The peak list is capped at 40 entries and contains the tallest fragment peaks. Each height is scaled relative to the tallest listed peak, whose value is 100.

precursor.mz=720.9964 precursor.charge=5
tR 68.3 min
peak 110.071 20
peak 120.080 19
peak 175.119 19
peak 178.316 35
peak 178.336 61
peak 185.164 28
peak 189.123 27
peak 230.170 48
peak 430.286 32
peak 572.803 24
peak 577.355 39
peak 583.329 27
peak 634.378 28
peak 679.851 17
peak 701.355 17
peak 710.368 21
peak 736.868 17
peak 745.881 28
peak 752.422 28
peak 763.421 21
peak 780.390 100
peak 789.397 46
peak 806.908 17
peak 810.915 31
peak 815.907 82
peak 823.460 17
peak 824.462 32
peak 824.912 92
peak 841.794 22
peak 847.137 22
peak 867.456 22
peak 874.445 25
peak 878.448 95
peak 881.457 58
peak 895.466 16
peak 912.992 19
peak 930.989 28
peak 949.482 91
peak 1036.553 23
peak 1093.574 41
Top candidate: [TMT6plex]-SIFGEDALANVSIEK[TMT6plex]PIHQGPDAAVTGHIR
Certainty: almost certain, 99%
Close rivals: n/a
Mods: a TMT 6/10/11-plex tag on the N-terminus and a TMT 6/10/11-plex tag on K15
Molecular formula: C154[13C]8H260N42[15N]2O48
Theoretical neutral mass: 3599.9466 Da
Matched intensity: 41%
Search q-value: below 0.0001
From protein: Coatomer subunit beta (COPB1, P53618)
Observed mass: 3599.946 Da
Order not fixed by the main ion series: S1-I2, N10-V11, S12-I17, H18-Q19, P21-V25, T26-I29
Annotation: 175.119 y1, 583.329 y5, 1036.553 y10, 1093.574 y11, 679.851 y13²⁺, 752.422 y19³⁺, 823.460 y21³⁺, 847.137 y22³⁺, 430.286 b2, 577.355 b3, 634.378 b4, 763.421 b5, 878.448 b6, 949.482 b7, 110.071 H immonium, 120.080 F immonium, 230.170 tag ion

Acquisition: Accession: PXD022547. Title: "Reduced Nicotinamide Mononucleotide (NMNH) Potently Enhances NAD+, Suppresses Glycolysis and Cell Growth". Sample from Homo sapiens. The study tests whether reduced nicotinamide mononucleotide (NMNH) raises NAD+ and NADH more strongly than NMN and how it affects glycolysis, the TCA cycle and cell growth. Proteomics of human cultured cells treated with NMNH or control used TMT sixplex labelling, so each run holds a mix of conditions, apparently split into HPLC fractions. Experimental condition: material: cultured cells. Digest: trypsin. MS2 spectra: HCD, acquired on Orbitrap Fusion Lumos.